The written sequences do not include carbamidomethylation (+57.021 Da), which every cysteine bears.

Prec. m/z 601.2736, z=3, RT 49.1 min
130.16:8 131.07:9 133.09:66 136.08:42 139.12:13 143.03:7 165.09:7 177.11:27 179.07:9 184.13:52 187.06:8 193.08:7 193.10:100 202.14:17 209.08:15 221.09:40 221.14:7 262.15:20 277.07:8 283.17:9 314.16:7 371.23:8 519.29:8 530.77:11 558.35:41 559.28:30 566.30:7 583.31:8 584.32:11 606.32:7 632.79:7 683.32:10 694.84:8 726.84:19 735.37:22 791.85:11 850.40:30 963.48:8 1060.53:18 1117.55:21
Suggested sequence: GYESTM[Oxidation]GPIDESKESR 0.99
Formula: C73H116N20O31S | Bonds covered: 12 of 15 | Stretches of unproven order: G1-Y2, K13-E14, S15-R16
What each peak is: 136.08 = immonium Y, 193.10 = a2, 221.09 = b2, 262.15 = y2, 519.29 = y4, 530.77 = y9(2+), 559.28 = y10(2+), 606.32 = y5, 632.79 = y11(2+), 683.32 = y12(2+), 694.84 = y13-CH4SO(2+), 726.84 = y13(2+), 735.37 = y6, 850.40 = y7, 963.48 = y8, 1060.53 = y9, 1117.55 = y10

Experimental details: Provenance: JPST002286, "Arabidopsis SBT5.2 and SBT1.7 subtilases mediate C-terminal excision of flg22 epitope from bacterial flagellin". The study sought Arabidopsis apoplastic proteases that cleave bacterial flagellin at the C-terminus of the flg22 epitope. Proteins secreted into submerged culture medium were separated by native two-dimensional electrophoresis, active gel pieces were found with a fluorescence-quenching substrate and identified by in-gel digestion proteomics. Flagellin digests made with medium from wild-type and subtilase mutant plants were compared, and the leaf apoplast proteome was compared with the submerged culture medium proteome. The digest was prepared with trypsin. Instrument: Q Exactive; fragmentation: HCD.